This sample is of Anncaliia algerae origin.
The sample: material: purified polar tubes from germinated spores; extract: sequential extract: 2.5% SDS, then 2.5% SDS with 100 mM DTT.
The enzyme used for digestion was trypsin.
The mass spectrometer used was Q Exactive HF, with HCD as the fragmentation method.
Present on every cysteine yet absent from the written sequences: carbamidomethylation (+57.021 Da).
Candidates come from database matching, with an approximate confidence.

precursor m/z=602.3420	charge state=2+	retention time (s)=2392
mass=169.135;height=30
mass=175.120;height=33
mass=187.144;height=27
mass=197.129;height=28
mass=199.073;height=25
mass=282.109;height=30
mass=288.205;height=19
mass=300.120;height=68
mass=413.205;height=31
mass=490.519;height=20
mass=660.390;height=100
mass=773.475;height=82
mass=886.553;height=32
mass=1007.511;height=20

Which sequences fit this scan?
DTTLIMQLIR
Reliability: near certain
Not ruled out: none

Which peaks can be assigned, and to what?
660.390 [y5], 773.475 [y6], 300.120 [b3-H2O], 175.120 [y1], 886.553 [y7], 413.205 [b4-H2O], 199.073 [b2-H2O], 288.205 [y2]

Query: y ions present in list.
y1, y2, y5, y6 and y7.

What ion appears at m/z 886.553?
m/z 886.553: y7, the last 7 residues (LIMQLIR), charge 1+.

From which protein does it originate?
14-3-3 domain-containing protein (H312_02084, A0A059F091), residues 222 to 231.

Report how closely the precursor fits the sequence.
Compared with the calculated m/z (602.3419), the error amounts to +0.1 ppm.